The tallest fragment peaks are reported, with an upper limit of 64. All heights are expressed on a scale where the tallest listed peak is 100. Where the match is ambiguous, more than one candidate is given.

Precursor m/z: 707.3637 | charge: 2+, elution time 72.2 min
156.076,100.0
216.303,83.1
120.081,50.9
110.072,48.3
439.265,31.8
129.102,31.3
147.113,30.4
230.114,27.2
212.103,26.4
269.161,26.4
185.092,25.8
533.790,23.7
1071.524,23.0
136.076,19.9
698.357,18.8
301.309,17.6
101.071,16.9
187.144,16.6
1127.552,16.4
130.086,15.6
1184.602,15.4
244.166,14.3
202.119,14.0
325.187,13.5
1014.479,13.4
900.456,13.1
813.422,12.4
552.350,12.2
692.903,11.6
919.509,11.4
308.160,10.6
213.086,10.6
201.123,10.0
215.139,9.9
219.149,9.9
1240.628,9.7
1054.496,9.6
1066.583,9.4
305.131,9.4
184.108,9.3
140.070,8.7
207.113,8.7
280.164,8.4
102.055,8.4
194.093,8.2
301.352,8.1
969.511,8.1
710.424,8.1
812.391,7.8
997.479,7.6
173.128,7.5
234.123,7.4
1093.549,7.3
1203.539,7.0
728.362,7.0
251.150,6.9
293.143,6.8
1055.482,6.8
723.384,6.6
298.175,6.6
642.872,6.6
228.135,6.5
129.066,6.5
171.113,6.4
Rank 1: QTIGNSCGTIGLIH (0.99)
Elemental formula: C59H100N18O20S
Bonds covered: 9 of 13
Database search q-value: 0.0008
Source protein: Ubiquitin carboxyl-terminal hydrolase isozyme L1 (Uchl1, Q9R0P9)
Residues: 84-97
Neutral mass: 1412.713 Da
Order not shown by the fragments: Q1-T2, G4-N5, G8-T9, G11-L12
What each peak is:
a1 101.071
imm H 110.072
y1 156.076
IG internal 171.113
TI-CO internal 187.144
a2 202.119
b2-H2O 212.103
b2-NH3 213.086
TI internal 215.139
b2 230.114
y2-H2O 251.150
y2 269.161
b3-H2O 325.187
y4 439.265
y5 552.350
precursor-H2O^2 698.357
y7 710.424
y8 813.422
y9 900.456
y10-NH3 997.479
b11-H2O 1014.479
y11-NH3 1054.496
y11 1071.524
b12-H2O 1127.552
y12 1184.602
b13-H2O 1240.628

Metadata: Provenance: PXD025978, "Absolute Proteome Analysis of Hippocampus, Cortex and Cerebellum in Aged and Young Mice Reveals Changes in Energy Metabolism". Organism of origin: Mus musculus. Conditions of this sample: strain: C57BL/10J; extract: SDS lysate, MED FASP LysC and trypsin digest. Protease for the digest: trypsin. Run on Q Exactive HF, fragmented with HCD.